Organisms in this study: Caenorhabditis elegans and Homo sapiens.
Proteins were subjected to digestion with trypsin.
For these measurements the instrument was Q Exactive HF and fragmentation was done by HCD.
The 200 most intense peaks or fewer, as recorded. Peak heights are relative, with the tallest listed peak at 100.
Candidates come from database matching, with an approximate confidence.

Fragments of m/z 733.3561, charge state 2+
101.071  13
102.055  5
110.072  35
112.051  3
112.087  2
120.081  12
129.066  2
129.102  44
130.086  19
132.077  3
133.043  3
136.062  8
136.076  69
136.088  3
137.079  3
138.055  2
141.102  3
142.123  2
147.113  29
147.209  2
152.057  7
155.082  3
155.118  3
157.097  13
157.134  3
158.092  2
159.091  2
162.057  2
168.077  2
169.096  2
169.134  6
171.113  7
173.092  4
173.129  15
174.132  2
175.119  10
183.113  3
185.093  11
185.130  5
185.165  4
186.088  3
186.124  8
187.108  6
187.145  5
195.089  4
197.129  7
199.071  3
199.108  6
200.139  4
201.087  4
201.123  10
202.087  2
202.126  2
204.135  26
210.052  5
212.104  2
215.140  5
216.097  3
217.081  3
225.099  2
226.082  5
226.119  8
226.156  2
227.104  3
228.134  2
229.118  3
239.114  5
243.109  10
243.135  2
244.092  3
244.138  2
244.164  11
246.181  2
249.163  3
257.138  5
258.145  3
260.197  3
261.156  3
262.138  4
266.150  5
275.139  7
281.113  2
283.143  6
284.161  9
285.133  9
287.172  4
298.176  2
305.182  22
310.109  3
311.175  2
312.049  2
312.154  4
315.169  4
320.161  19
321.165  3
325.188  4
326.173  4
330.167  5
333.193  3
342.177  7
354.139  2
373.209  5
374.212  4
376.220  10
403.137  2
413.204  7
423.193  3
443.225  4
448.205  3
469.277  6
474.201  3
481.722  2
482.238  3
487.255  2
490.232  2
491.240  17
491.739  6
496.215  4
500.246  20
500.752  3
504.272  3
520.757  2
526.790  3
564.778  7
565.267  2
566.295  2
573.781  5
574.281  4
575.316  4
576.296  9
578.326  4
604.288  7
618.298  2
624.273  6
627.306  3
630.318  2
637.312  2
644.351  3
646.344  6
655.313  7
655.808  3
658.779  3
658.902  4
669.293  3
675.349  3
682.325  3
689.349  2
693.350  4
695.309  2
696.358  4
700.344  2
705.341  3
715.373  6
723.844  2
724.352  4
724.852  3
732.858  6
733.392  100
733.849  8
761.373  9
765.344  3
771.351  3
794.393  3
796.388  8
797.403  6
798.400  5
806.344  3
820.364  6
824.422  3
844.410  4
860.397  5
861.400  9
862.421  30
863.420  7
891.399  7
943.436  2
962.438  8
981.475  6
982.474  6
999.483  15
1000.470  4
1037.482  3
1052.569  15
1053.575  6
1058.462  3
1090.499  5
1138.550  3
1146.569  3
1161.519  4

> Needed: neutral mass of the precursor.
Take the m/z, subtract 1.00728, multiply what remains by 2, and you get 1464.698 Da.

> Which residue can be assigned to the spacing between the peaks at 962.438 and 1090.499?
Gap 128.061: glutamine (Q), residue mass 128.059.

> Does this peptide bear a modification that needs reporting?
Modifications to report: none.

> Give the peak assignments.
y(1) +K 147.113; y(2) +G 204.135; y(3) +T 305.182; y(4) +A 376.220; y(5) +Q 504.272; y(6) +A 575.316; y(7) +A 646.344; y(8) +D 761.373; y(9) +T 862.421; y(10) +H 999.483; y(10)(2+) 500.246; y(11)(2+) +F 573.781; y(12)(2+) +Y 655.313; b(2) +GV 157.097; b(3) +Y 320.161; b(5) +FH 604.288; b(6) +T 705.341; b(7) +D 820.364; b(8) +A 891.399; b(9) +A 962.438; b(9)(2+) 481.722; b(10) +Q 1090.499; b(11) +A 1161.519; y(1)-17 130.086; y(2)-18 186.124; y(2)-17 187.108; y(3)-18 287.172; y(5)-17 487.255; y(7)-17(2+) 315.169; y(9)-18 844.410; y(10)-18 981.475; y(10)-18(2+) 491.240; y(11)-18(2+) 564.778; y(11)-17(2+) 565.267; a(2) 129.102; a(5) 576.296; precursor-18(2+) 724.352; int. AT-18 155.082; int. AT 173.092; int. TD-18 199.071; int. TD 217.081; int. HT 239.114; int. FH-28 257.138; int. FH 285.133; int. AAQA 342.177; int. HTD 354.139; imm Q 101.071; imm H 110.072; imm F 120.081; imm Y 136.076; imm Y isotope 137.079; b(3) isotope 321.165; y(10)-18(2+) isotope 491.739; y(10)(2+) isotope 500.752; y(11)(2+) isotope 574.281; precursor-18(2+) isotope 724.852; y(9) isotope 863.420; y(10)-18 isotope 982.474

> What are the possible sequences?
GVYFHTDAAQATGK - confident

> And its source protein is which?
cysteine desulfurase (nfs-1, O61741, Caenorhabditis elegans), residues 181 to 194.